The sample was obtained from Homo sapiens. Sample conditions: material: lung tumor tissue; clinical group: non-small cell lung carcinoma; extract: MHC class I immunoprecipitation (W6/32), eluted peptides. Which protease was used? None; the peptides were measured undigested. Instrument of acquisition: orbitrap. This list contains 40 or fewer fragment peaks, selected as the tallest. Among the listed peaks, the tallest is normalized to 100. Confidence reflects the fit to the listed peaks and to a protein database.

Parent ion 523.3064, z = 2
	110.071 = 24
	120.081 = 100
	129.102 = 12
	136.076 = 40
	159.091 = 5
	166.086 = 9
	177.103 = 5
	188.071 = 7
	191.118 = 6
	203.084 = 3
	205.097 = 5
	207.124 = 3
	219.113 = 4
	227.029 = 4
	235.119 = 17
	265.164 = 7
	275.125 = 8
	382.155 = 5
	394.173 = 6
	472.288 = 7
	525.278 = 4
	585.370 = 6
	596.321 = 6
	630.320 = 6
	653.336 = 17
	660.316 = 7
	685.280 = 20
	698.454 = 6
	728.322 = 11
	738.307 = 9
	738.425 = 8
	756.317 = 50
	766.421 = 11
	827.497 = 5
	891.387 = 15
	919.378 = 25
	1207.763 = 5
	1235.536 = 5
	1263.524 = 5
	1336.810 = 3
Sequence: AFELILSPR
Match probability: 0.99
Close rivals: none
Mods: none; Molecular formula: C49H80N12O13; Calculated monoisotopic mass: 1044.5968 Da; Error: +1.4 ppm; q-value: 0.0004; Protein match: Stathmin (STMN1, P16949); Protein positions: 19-27; Species: Homo sapiens; Observed mass: 1044.598 Da
Labelled peaks: 120.081: imm. F | 191.118: a2+ | 219.113: b2+ | 472.288: y4+ | 585.370: y5+ | 698.454: y6+ | 827.497: y7+